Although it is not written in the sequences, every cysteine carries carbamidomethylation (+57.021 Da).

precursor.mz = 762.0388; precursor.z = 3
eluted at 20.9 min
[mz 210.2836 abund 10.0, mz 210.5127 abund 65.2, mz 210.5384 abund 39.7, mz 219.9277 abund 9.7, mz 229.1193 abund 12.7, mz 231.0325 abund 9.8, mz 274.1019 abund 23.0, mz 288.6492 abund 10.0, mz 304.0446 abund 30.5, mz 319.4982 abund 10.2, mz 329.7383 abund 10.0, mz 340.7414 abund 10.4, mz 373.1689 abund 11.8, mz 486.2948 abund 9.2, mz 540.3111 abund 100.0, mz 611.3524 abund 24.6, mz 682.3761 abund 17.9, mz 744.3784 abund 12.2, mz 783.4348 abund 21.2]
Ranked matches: {"SGEVEGTSSGSPVAQQTAAPPAQK": "90%"}
Modified residues: none; Molecular formula: C94H154N28O38; Calculated monoisotopic mass: 2283.0979 Da; Bond coverage: 6 of 23
Peak identities: 229.1193 EV internal | 274.1019 b3 | 373.1689 b4 | 540.3111 y5 | 611.3524 y6 | 682.3761 y7 | 783.4348 y8

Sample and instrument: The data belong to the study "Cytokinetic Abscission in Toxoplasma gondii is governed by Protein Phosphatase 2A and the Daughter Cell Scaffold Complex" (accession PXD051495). The sample was sourced from Toxoplasma gondii. Parasite lysates immunoprecipitated with anti-Ty or anti-myc on protein A beads; iST kit (IP) or urea/trypsin in-solution digestion (input); nanoLC C18 90 min gradient, Q Exactive HF, data-dependent HCD. The peptides come from proteins digested with trypsin. The peptides were measured on Q Exactive HF.